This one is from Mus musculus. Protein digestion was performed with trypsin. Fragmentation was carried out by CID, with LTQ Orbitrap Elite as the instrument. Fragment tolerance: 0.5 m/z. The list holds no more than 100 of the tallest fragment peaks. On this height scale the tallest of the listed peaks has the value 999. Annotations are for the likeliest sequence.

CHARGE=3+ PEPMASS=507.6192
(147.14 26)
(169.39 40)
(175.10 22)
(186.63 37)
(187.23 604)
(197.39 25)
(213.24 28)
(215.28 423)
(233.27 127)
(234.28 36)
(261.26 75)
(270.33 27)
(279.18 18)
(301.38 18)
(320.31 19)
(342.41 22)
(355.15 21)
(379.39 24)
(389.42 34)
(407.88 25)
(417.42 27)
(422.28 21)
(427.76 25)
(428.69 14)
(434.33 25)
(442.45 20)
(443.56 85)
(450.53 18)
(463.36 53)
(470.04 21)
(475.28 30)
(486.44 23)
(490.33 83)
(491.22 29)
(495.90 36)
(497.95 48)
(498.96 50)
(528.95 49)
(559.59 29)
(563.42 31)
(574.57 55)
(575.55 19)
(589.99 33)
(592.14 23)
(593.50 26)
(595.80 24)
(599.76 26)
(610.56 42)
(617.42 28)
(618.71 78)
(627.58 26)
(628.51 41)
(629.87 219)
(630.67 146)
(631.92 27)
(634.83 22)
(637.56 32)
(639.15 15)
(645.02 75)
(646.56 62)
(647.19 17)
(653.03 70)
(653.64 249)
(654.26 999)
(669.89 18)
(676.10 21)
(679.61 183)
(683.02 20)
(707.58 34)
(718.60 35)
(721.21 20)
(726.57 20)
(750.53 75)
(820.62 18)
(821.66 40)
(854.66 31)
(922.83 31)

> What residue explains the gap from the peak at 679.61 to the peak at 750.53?
Here the gap is 70.92, a match for alanine (A) with its residue mass of 71.04.

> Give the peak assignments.
147.14 y1, 187.23 a2, 215.28 b2, 486.44 b5, 654.26 y13++, 679.61 y6, 750.53 y7, 821.66 y8

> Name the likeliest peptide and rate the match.
TIASLLTAAPNPHSK - 99%

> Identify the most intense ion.
m/z 654.26 is labelled y13++, which refers to the last 13 residues (ASLLTAAPNPHSK), charge 2+.